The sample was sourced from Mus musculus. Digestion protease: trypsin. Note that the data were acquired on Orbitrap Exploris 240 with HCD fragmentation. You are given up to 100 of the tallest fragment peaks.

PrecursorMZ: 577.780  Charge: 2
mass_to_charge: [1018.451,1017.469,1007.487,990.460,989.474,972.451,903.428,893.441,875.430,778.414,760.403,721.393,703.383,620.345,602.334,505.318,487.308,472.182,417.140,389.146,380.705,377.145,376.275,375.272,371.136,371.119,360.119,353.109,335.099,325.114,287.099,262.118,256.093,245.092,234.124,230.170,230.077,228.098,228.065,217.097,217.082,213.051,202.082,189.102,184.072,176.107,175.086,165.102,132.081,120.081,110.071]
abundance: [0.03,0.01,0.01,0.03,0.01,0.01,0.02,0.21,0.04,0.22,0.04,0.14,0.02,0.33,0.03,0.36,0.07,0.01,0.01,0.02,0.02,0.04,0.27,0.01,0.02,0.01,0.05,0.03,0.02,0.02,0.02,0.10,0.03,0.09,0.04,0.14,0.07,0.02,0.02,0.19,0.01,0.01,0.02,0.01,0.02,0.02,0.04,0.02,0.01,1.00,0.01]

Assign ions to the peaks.
imm. F = 120.081 | y2 = 505.318 | y3 = 620.345 | y1 = 376.275 | y5 = 778.414 | y6 = 893.441 | whole tag = 230.170 | y4 = 721.393 | b2 = 262.118 | b2-NH3 = 245.092 | ND internal = 230.077 | y2-H2O = 487.308 | b3-NH3 = 360.119 | a2 = 234.124 | y5-H2O = 760.403 | y6-H2O = 875.430 | b3 = 377.145 | y3-H2O = 602.334 | y7-NH3 = 990.460 | y5-H2O++ = 380.705 | ND-CO internal = 202.082 | y4-H2O = 703.383 | NDG internal = 287.099 | y7 = 1007.487 | b4-NH3 = 417.140 | TD internal = 217.082 | y7-H2O = 989.474

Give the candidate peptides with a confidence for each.
1. FNDGTDEK[TMT6plex] (confidence 0.99)

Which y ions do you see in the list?
y1, y2, y3, y4, y5, y6 and y7.

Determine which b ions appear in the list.
b2 and b3.